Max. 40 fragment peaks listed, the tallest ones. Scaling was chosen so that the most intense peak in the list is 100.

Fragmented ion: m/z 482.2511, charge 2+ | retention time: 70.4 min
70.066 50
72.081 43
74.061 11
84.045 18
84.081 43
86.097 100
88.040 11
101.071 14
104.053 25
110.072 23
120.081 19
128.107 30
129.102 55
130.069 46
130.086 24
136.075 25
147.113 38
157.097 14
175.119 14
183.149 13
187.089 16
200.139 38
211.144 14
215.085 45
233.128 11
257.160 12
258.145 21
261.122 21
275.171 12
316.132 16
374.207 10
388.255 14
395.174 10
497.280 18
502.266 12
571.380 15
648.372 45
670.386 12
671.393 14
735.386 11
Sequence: (+26)-MGTPYLQK, 0.85
Error: -2.0 ppm
Explained intensity: 71%
Bond coverage: 5 of 7
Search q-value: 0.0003
From protein: Dynamin-1 (Dnm1, P39053)
Protein positions: 272-279
Ions assigned:
70.066 50 P immonium
72.081 43 none
74.061 11 T immonium
84.045 18 Q-NH3 immonium
84.081 43 K-NH3 immonium
86.097 100 L/I immonium
88.040 11 none
101.071 14 Q immonium
104.053 25 M immonium
110.072 23 none
120.081 19 none
128.107 30 none
129.102 55 y1-H2O
130.069 46 a1
130.086 24 y1-NH3
136.075 25 Y immonium
147.113 38 y1
157.097 14 none
175.119 14 none
183.149 13 none
187.089 16 a2
200.139 38 none
211.144 14 none
215.085 45 b2
233.128 11 PY-CO internal
257.160 12 y2-H2O
258.145 21 y2-NH3
261.122 21 PY internal
275.171 12 y2
316.132 16 b3
374.207 10 PYL internal
388.255 14 y3
395.174 10 b4-H2O
497.280 18 none
502.266 12 PYLQ internal
571.380 15 none
648.372 45 y5
670.386 12 none
671.393 14 none
735.386 11 none

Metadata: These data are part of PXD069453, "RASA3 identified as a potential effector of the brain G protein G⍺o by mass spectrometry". Source species: Mus musculus. Sample conditions: material: whole brain lysate immunoprecipitate; treatment: control IgG IP; extract: gel plug in-gel tryptic digest. The digestion used trypsin. For these measurements the instrument was Q Exactive Plus.